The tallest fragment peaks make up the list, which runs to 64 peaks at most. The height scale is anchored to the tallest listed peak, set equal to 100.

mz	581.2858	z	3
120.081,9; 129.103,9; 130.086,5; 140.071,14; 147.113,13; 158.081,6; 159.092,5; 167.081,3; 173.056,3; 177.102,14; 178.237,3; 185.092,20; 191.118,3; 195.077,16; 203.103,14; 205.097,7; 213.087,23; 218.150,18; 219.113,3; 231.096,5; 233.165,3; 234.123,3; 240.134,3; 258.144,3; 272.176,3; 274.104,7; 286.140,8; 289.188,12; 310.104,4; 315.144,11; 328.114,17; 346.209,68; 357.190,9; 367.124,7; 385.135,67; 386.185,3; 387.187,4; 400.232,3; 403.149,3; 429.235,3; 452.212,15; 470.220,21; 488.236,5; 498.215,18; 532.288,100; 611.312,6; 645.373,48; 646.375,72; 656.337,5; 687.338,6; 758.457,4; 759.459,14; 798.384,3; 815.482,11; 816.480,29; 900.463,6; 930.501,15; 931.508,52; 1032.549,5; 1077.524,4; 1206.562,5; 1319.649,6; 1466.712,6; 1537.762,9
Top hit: GFAFIEFDKPEDAQK, 0.99
Monoisotopic mass: 1740.8359 Da | Bond coverage: 8 of 14 | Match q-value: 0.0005 | Residues whose order the peaks leave open: G1-F2, F7-K9, P10-D12, A13-Q14
Labelled peaks: 147.113 (y1); 346.209 (y3); 687.338 (y6); 1077.524 (y9); 1206.562 (y10); 1319.649 (y11); 1466.712 (y12); 1537.762 (y13); 205.097 (b2); 798.384 (b14++); 129.103 (y1-H2O); 130.086 (y1-NH3); 258.144 (y2-NH3); 177.102 (a2); 120.081 (imm F)

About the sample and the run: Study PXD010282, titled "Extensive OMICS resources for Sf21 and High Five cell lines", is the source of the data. Species in the dataset: Spodoptera frugiperda and Trichoplusia ni. Sample details: strain: High Five; material: cells; extract: tryptic peptides, high pH reversed-phase prefractionated; method: MaxQuant Andromeda peak list, HCD FTMS. Protein digestion was performed with trypsin. The peak lists were processed by MaxQuant, which moves fragments of known charge to their 1+ m/z.